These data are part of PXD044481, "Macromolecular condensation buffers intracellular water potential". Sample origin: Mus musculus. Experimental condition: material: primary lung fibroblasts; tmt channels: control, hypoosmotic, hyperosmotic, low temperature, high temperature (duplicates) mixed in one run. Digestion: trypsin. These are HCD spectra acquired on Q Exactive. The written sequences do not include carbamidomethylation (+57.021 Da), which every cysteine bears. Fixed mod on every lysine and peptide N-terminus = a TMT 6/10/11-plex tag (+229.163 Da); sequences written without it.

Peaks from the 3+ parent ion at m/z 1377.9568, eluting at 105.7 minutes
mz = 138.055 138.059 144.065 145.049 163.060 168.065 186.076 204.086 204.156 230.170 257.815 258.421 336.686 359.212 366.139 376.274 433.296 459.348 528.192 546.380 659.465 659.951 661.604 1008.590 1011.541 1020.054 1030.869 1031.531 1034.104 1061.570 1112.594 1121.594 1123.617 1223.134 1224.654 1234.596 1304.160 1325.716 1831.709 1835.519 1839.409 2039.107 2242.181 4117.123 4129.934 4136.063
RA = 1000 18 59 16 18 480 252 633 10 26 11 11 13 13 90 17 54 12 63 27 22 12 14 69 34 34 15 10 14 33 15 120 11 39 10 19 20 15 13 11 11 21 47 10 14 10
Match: EAGNITTDGYEILGK, glycosylated (about 2093 Da of glycan, composition uncertain) - fairly confident, 90%
Precursor neutral mass: 4130.849 Da
Interpreted peaks: HexNAc fragment 138.055, HexNAc 204.086, HexNAc-2H2O 168.065, HexNAc-H2O 186.076, Y1++ 1121.594, HexHexNAc 366.139, y7 1008.590, Hex2HexNAc 528.192, HexNAc fragment 144.065, y2 433.296, Y1 2242.181, Y2++ 1223.134, Y0++ 1020.054, y3 546.380, tag ion 230.170, y4 659.465, Y0 2039.107, Y3++ 1304.160, y1 376.274, y10 1325.716, b1 359.212, y8 1123.617, y9 1224.654